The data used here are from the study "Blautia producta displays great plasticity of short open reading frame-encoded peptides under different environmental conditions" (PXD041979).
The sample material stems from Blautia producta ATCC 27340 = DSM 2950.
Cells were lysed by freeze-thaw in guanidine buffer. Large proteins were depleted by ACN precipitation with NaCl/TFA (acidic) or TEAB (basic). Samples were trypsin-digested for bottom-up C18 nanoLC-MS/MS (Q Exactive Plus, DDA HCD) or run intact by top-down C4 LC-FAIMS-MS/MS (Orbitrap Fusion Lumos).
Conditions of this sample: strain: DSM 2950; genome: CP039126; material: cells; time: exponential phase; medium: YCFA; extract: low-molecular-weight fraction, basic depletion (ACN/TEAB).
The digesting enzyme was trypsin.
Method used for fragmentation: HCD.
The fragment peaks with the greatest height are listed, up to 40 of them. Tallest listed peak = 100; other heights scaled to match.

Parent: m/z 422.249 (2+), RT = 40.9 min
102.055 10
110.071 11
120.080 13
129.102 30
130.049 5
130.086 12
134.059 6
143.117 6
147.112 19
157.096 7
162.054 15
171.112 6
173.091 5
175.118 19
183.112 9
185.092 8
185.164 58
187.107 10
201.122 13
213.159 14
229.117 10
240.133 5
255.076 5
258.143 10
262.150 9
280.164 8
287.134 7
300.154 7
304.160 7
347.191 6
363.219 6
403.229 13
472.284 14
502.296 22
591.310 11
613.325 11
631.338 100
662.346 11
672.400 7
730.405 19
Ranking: {"LVEVVER": "99%"}
Modified residues: none | Molecular formula: C37H66N10O12 | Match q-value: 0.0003 | Organism: Blautia producta | Precursor neutral mass: 842.483 Da
Assignments: 631.338 y_5, 185.164 a_2, 502.296 y_4, 730.405 y_6, 175.118 y_1, 213.159 b_2, 201.122 VE-CO internal, 403.229 y_3, 613.325 y_5-H2O, 229.117 VE internal, 102.055 imm E, 304.160 y_2, 287.134 y_2-NH3